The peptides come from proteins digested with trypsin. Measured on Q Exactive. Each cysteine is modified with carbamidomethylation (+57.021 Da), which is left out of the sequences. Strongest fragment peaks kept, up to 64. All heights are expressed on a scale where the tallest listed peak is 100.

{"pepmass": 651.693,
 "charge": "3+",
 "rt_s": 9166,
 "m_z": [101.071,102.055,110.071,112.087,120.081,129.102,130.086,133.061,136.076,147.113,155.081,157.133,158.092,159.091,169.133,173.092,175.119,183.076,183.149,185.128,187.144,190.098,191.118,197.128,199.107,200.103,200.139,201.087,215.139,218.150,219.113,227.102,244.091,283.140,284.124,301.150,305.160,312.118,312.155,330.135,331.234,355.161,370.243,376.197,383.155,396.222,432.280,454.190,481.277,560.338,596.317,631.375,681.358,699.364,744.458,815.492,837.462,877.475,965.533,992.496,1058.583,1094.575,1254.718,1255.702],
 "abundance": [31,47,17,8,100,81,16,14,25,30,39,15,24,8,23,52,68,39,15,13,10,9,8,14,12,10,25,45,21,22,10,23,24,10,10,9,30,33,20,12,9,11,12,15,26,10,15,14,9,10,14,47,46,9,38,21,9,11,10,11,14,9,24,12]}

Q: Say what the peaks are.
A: {"y1 +K": 147.113, "y2 +A": 218.150, "y3 +L": 331.234, "y4 +T": 432.280, "y5 +Q": 560.338, "y6 +A": 631.375, "y7 +L": 744.458, "y8 +A": 815.492, "y10 +DQ": 1058.583, "b2 +EA": 201.087, "b7": 699.364, "y1-18": 129.102, "y1-17": 130.086, "y2-18": 200.139, "b2-18": 183.076, "b3-18": 312.118, "b4-18": 383.155, "b5-18": 454.190, "b7-18": 681.358, "b9-18": 877.475, "b10-18": 992.496, "a1": 102.055, "a2": 173.092, "internal AL-28": 157.133, "internal VP-28": 169.133, "internal AL": 185.128, "internal TL-28": 187.144, "internal VP": 197.128, "internal QA": 200.103, "internal TL": 215.139, "internal DQ": 244.091, "internal AQT-18": 283.140, "internal AQT": 301.150, "internal PVD": 312.155, "internal AAKV": 370.243, "immonium Q": 101.071}

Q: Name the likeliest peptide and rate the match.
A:
* EAEAAKVPVDQALAQTLAK (confidence 99%)

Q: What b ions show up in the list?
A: b2 and b7.

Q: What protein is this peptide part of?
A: Proline--tRNA ligase (proS, Q7WFN9), residues 554 to 572.

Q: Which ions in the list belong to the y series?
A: y1, y2, y3, y4, y5, y6, y7, y8 and y10.